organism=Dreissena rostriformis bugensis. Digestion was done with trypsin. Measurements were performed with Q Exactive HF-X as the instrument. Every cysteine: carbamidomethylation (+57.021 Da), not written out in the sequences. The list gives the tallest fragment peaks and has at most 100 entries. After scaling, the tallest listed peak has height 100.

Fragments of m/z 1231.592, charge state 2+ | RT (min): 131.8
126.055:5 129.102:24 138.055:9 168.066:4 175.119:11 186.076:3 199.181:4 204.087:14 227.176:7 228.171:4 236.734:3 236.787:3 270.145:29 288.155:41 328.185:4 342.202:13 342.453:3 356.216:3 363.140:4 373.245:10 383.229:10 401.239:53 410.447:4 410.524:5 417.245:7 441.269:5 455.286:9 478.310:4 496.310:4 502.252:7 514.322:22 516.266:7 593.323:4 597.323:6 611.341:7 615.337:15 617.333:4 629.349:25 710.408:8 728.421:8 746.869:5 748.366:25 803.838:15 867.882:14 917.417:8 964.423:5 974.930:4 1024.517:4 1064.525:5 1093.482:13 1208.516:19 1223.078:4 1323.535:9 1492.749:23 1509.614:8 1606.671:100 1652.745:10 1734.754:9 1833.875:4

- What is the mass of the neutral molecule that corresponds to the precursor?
  Using (m/z − 1.00728) × 2, the mass is 2461.169 Da.

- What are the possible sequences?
  SSLLIDVKPWDDETDMAELER
Probability correct: 0.99

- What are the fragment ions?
    175.119 y1
  417.245 y3
  748.366 y6
  1093.482 y9
  1208.516 y10
  1323.535 y11
  1509.614 y12
  1606.671 y13
  803.838 y13++
  1734.754 y14
  867.882 y14++
  917.417 y15++
  974.930 y16++
  288.155 b3
  401.239 b4
  514.322 b5
  629.349 b6
  728.421 b7
  270.145 b3-H2O
  383.229 b4-H2O
  496.310 b5-H2O
  611.341 b6-H2O
  710.408 b7-H2O
  373.245 a4
  1223.078 parent-NH3++
  199.181 internal LL-CO
  227.176 internal LL
  228.171 internal VK
  328.185 internal IDV
  342.202 internal LID
  441.269 internal LIDV
  455.286 internal LLID

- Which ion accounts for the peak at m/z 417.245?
  The annotation at m/z 417.245 is y3, which stands for the last 3 residues (LER), charge 1+.

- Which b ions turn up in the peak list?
  b3, b4, b5, b6 and b7.

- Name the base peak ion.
  Peak m/z 1606.671 -> y13: the last 13 residues (PWDDETDMAELER), charge 1+.